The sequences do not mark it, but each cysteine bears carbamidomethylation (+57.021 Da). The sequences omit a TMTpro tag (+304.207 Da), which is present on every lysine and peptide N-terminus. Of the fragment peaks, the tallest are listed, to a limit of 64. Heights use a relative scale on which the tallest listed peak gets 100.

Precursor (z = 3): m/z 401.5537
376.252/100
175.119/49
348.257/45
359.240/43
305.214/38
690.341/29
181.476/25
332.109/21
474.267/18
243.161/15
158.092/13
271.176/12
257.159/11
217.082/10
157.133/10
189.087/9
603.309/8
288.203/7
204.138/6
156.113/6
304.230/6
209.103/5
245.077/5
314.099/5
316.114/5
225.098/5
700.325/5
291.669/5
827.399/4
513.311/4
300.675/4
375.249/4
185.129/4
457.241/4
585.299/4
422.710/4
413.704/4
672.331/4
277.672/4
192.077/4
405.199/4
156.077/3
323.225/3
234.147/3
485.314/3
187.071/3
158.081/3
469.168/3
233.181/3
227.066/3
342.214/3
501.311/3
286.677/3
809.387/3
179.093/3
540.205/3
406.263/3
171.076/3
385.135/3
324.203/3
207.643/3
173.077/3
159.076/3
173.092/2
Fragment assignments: 376.252 b1, 175.119 y1, 348.257 a1, 359.240 y3, 305.214 tag ion, 690.341 y6, 332.109 internal SED, 474.267 y4, 158.092 y1-NH3, 271.176 y2-NH3, 257.159 b2 2+, 217.082 internal SE, 157.133 internal AI-CO, 189.087 internal SE-CO, 603.309 y5, 288.203 y2, 245.077 internal ED, 314.099 internal SED-H2O, 316.114 internal EDA, 225.098 internal HS, 291.669 b3-H2O 2+, 827.399 y7, 513.311 b2, 300.675 b3 2+, 185.129 internal AI, 457.241 y4-NH3, 585.299 y5-H2O, 422.710 b5 2+, 413.704 b5-H2O 2+, 672.331 y6-H2O, 405.199 y7-H2O 2+, 485.314 a2, 187.071 internal DA, 469.168 internal HSED, 227.066 internal ED-H2O, 342.214 y3-NH3, 809.387 y7-H2O, 159.076 internal DA-CO
Peptide: AHSEDAIR
Est. probability: 0.99
Calculated mass: 1201.6376 Da
Matched intensity: 80%
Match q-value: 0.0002
Species: Mus musculus
Precursor neutral mass: 1201.639 Da
Order not fixed by the main ion series: none

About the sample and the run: Species listed for the study: Homo sapiens and Mus musculus. Sample details: run type: fraction series; material: hippocampus; tmt channels: wild type and Crbn knockout mice (4 each); fraction: 4. The peptides come from proteins digested with trypsin. MS instrument: Orbitrap Eclipse | fragmentation: HCD.